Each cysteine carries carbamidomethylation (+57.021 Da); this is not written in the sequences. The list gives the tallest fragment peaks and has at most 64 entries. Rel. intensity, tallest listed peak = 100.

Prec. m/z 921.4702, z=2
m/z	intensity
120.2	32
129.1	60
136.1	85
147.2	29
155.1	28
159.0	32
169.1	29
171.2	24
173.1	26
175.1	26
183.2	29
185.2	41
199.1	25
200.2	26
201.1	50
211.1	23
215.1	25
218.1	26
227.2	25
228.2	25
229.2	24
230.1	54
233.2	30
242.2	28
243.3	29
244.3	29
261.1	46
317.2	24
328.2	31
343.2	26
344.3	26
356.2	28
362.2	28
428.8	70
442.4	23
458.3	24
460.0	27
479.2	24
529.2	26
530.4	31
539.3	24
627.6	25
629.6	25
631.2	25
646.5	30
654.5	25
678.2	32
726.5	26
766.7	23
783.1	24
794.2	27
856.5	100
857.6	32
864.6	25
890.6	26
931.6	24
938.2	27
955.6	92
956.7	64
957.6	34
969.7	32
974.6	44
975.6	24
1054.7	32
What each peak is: {"147.2": "y1 +K", "218.1": "y2 +A", "317.2": "y3 +V", "678.2": "y6 +PTY", "890.6": "y8 +VL", "227.2": "b2 +[Gln->pyro-Glu]-QD", "129.1": "y1-H2O", "200.2": "y2-H2O", "199.1": "a2", "120.2": "F immonium", "136.1": "Y immonium"}
Proposed peptide: [Gln->pyro-Glu]-QDASYKEFVLPTYVAK
Assignment confidence: probable, 90%
Mods: cyclisation to pyroglutamate on the N-terminus
Molecular formula: C87H128N18O26
Calculated monoisotopic mass: 1840.9247 Da
Precursor mass error: +0.6 ppm
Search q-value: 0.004
Measured neutral mass: 1840.926 Da

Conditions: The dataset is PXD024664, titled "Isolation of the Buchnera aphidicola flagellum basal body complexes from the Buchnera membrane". Origin (species): Buchnera aphidicola str. APS (Acyrthosiphon pisum). Conditions of this sample: strain: APS (symbiont of Acyrthosiphon pisum); material: Buchnera cells isolated from pea aphids; host: Acyrthosiphon pisum line LSR1, 4th instar. Peptides were generated by digestion with trypsin. Instrument for these spectra: Orbitrap Fusion. MS2 resolution: low (0.5 m/z tolerance).